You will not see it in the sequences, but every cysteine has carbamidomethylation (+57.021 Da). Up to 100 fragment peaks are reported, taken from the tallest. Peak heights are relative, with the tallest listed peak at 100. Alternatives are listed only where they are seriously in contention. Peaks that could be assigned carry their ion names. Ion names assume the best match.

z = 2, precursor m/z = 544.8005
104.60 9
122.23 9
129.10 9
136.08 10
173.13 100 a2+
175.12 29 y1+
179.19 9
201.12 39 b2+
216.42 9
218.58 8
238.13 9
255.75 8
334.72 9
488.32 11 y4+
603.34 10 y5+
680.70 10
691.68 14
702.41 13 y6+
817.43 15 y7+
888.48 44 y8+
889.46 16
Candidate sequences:
1. TVADVDSLLR (99%)
PTMs: none | Elemental formula: C46H81N13O17 | Calculated monoisotopic mass: 1087.5873 Da | Mass error: -0.8 ppm | Intensity explained: 67% | Bond coverage: 6 of 9 | Protein's organism: Mycobacterium tuberculosis | Stretches of unproven order: T1-V2, S7-L9

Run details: Organism of origin: Mycobacterium tuberculosis. Proteogenomic and multi-omics characterisation of Mycobacterium tuberculosis strain RUS_B0, a representative of the Beijing B0/W148 cluster, compared with reference strain H37Rv. Label-free proteomics of cultured cells was combined with genome and RNA-seq data to find expression differences, correct gene start sites and identify new genes; the H37Rv proteome came from a separate dataset. Experimental condition: material: cells; medium: Middlebrook 7H9 with OADC; extract: whole-cell lysate, in-gel trypsin digest. The sample was digested using trypsin. Source instrument: Q Exactive.